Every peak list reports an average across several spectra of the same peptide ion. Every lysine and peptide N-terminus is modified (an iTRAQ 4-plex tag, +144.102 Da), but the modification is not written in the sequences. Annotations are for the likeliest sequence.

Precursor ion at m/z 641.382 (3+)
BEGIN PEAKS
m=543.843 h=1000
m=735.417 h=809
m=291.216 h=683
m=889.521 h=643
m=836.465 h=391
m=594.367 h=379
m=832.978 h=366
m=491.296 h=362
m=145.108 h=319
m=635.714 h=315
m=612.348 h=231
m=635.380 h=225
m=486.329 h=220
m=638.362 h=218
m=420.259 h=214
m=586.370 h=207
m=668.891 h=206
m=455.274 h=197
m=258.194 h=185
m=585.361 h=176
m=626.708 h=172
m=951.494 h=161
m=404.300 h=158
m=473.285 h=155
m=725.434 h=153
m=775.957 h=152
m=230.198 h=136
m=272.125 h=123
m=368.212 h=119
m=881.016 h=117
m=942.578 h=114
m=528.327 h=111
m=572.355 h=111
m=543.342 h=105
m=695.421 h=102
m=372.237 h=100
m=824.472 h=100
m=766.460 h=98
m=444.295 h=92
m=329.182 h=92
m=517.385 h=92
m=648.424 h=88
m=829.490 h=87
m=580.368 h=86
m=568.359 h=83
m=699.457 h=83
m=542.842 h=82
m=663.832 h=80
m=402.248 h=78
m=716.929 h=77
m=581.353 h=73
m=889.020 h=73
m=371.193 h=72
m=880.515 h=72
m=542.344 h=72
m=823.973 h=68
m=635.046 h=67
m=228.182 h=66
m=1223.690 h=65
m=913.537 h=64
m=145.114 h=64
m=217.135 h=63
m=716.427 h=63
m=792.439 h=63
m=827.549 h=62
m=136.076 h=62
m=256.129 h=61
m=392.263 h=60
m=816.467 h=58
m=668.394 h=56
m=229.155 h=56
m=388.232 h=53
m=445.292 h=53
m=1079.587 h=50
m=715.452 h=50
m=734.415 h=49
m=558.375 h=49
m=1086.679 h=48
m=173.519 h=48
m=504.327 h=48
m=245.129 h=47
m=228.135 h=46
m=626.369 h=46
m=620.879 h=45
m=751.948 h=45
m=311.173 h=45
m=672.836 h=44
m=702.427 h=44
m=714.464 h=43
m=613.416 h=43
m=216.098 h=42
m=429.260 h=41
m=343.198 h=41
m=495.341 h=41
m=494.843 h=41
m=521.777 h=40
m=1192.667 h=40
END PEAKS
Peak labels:
b7++: 543.843
y5: 735.417
y1: 291.216
y6: 836.465
b8++: 594.367
y12++: 832.978
y3: 491.296
cleaved tag: 145.108
prec-NH3+++: 635.714
y8++: 612.348
prec-H2O+++: 635.380
b6++: 486.329
y4: 638.362
y2: 420.259
b4: 586.370
y9++: 668.891
b3-H2O: 455.274
b1: 258.194
b8-H2O++: 585.361
y7: 951.494
b3: 473.285
y10++: 725.434
y11++: 775.957
a1: 230.198
y5++: 368.212
b2: 372.237
y12-NH3++: 824.472
internal-NTL: 329.182
b4-H2O: 568.359
b5: 699.457
y2-H2O: 402.248
b10++ 13C: 716.929
y12-H2O++: 823.973
y8: 1223.690
internal-PF-CO: 217.135
b10++: 716.427
b12++: 816.467
internal-KD: 388.232
a3: 445.292
a4: 558.375
b7: 1086.679
internal-PF: 245.129
b11++: 751.948
y4-NH3++: 311.173
internal-NT: 216.098
Proposed sequence: LNTLIKDTPFAEK - confident
PTMs: only the fixed ones | Elemental formula: C80[13C]9H148N19[15N]3O24 | Explained intensity: 67% | Source protein: Superoxide dismutase [Fe] (SODB, Q8IAY6) | Residues: 39-51 | Protein's organism: Plasmodium falciparum

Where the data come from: Organism of origin: Plasmodium falciparum. The fragments were produced by HCD.